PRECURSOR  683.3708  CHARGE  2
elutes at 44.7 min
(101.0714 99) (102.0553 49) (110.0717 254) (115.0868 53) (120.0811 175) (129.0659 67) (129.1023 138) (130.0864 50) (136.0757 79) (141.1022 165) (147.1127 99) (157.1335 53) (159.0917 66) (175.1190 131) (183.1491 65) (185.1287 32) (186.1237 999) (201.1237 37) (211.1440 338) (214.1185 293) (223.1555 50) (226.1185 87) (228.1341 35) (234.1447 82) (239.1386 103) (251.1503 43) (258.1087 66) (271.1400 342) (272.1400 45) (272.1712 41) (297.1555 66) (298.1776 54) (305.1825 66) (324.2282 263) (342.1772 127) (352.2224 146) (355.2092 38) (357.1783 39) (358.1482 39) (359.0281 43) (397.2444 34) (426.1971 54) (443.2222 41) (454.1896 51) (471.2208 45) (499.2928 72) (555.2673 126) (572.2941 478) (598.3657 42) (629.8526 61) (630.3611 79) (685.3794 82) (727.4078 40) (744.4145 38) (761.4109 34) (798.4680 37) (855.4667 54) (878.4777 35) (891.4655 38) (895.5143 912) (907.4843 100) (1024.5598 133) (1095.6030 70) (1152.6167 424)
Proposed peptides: {"[Carbamidomethyl]-GVGAEPLLPWNR": "70%", "another sequence or form": "30%"}
Neutral mass: 1364.727 Da
Peak labels:
y1: 175.1190
y4: 572.2941
y5: 685.3794
y6: 798.4680
y7: 895.5143
y8: 1024.5598
y9: 1095.6030
y10: 1152.6167
b2: 214.1185
b3: 271.1400
b4: 342.1772
b5: 471.2208
y4-NH3: 555.2673
a2: 186.1237
a5: 443.2222
GA-CO internal: 101.0714
GA internal: 129.0659
PL-CO internal: 183.1491
PL internal: 211.1440
VGA internal: 228.1341
GAE internal: 258.1087
PLL internal: 324.2282
VGAE internal: 357.1783
immonium E: 102.0553
immonium W: 159.0917

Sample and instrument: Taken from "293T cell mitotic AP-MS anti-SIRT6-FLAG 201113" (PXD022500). Organism: Homo sapiens. Peptides were generated by digestion with trypsin. Instrument = Q Exactive HF; fragmentation = HCD.